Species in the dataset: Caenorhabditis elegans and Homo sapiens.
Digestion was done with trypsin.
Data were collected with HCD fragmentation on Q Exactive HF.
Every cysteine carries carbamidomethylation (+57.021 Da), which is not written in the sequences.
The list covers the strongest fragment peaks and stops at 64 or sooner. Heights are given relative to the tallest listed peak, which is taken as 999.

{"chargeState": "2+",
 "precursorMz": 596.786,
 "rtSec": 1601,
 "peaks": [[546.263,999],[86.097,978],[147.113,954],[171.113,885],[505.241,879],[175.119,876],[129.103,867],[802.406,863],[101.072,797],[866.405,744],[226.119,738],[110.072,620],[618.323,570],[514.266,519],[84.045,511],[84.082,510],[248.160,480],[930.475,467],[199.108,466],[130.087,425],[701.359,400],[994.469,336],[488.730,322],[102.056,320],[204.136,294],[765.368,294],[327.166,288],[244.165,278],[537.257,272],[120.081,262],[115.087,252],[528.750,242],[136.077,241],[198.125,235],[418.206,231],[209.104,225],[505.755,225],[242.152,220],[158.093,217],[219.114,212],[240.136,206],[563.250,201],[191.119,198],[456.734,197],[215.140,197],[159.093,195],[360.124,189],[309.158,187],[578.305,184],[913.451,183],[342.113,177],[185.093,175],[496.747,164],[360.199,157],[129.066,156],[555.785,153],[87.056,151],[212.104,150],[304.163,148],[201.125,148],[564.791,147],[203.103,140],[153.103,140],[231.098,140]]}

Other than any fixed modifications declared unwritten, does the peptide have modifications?
Yes, it is modified: oxidation on M5.

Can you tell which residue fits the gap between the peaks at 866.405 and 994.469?
For a gap of 128.064, the match is glutamine (Q), with residue mass 128.059.

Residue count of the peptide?
10 residues in total.

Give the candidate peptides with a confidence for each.
TPQTM(ox)ISNER
P(correct): 99%
Lower-ranked matches: nothing close

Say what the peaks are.
546.26 → y9^2
86.10 → Imm-L/I
171.11 → a2
505.24 → y4
175.12 → y1
802.41 → y7-64
101.07 → Imm-Q
866.41 → y7
618.32 → y5
514.27 → y9-64^2
84.05 → Imm-E-18
199.11 → b2
701.36 → y6-64
994.47 → y8
488.73 → y8-18^2
102.06 → Imm-E
327.17 → b3
537.26 → y9-18^2
418.21 → y3
158.09 → y1-17
309.16 → b3-18
87.06 → Imm-N
304.16 → y2
564.79 → parent-64^2

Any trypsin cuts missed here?
Zero missed sites.

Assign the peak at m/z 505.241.
Ion y4 is the peak at m/z 505.241: the last 4 residues (SNER), charge 1+.

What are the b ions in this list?
b2 and b3.

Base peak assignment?
The peak at m/z 546.263 is y9^2: the last 9 residues (PQTMISNER), charge 2+.